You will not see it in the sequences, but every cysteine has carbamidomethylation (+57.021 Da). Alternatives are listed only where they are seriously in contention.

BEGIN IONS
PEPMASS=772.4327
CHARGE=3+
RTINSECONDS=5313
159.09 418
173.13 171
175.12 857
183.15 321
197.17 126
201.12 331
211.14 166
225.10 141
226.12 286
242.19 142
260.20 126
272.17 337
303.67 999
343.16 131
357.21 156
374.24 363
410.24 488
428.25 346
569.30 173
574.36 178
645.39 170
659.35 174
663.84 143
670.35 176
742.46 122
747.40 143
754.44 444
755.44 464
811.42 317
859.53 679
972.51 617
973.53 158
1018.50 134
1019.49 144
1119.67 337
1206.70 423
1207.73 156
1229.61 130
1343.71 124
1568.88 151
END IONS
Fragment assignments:
mz,ion
260.20,y2 +LK
374.24,y3 +N
574.36,y5 +SL
645.39,y6 +A
859.53,y8 +TL
1119.67,y10 +FI
1206.70,y11 +S
1568.88,y14 +PQH
242.19,b2 +KL
747.40,b6
972.51,b8 +PQ
357.21,y3-NH3
663.84,b11-NH3++
343.16,internal LDN
428.25,internal SLNL
Interpretation: KLLDNYPQHSFITLASLNLK
How sure: 99%
Other possibilities: n/a
Mods: none
Formula: C107H171N27O30
Calculated monoisotopic mass: 2314.2685 Da
Protein match: Aminoacyltransferase (IGS65_004440, A0AAX1K6G2)
Observed mass: 2314.276 Da

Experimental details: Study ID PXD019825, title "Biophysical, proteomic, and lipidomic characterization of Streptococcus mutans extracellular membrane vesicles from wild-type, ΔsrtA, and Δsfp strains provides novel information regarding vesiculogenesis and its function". The biological source of the sample is Streptococcus mutans serotype C. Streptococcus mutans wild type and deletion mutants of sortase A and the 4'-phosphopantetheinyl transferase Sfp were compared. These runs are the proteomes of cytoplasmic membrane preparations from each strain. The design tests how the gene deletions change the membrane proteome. Bligh and Dyer protein extraction, trypsin/Lys-C digestion, nanoLC on C18 with a 260 min gradient, Q Exactive HF Orbitrap, label-free, data-dependent acquisition. Digest: trypsin. The data come from Q Exactive HF.